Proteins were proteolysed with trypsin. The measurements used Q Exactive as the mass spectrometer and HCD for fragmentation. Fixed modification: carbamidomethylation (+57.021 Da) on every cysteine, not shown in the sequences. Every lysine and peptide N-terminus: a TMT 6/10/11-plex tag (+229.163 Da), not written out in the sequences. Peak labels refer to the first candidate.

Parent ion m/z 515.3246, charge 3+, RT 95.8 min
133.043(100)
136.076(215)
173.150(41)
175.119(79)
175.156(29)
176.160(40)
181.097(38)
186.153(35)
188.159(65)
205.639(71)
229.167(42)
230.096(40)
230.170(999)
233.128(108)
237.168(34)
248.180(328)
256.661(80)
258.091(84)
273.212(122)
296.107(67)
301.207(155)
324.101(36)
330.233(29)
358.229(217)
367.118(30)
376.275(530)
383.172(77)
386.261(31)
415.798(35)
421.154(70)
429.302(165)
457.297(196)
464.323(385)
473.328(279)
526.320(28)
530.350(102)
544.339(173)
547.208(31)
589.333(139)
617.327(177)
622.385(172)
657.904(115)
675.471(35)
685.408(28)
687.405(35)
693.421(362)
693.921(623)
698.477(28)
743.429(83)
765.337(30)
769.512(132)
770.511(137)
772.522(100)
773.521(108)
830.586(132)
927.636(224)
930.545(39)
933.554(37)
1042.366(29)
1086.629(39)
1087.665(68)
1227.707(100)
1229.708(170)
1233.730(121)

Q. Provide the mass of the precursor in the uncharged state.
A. 1542.952 Da [(m/z − 1.00728) × 3].

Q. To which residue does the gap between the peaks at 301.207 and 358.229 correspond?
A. The interval measures 57.022 and matches glycine (G), residue mass 57.021.

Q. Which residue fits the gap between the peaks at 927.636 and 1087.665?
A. Spacing 160.029 -> cysteine (C) with carbamidomethylation, residue mass 160.031.

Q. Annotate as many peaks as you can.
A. y_1 at 376.275; y_3 at 830.586; y_3^2 at 415.798; y_4 at 927.636; y_4^2 at 464.323; y_5 at 1087.665; y_5^2 at 544.339; y_7^2 at 622.385; b_1 at 301.207; b_2 at 358.229; b_3 at 457.297; b_4 at 617.327; a_1 at 273.212; a_2 at 330.233; a_3 at 429.302; a_4 at 589.333; imm C(cam) at 133.043; cleaved tag at 230.170

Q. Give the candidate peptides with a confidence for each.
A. AGVCPPKK
P(correct): 98%
Not ruled out: none

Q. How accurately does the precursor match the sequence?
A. Computed m/z 515.3248, giving -0.3 ppm error.

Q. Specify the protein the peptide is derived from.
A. Antileukoproteinase (SLPI, P03973), residues 32 to 39.

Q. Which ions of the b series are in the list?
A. b1, b2, b3 and b4.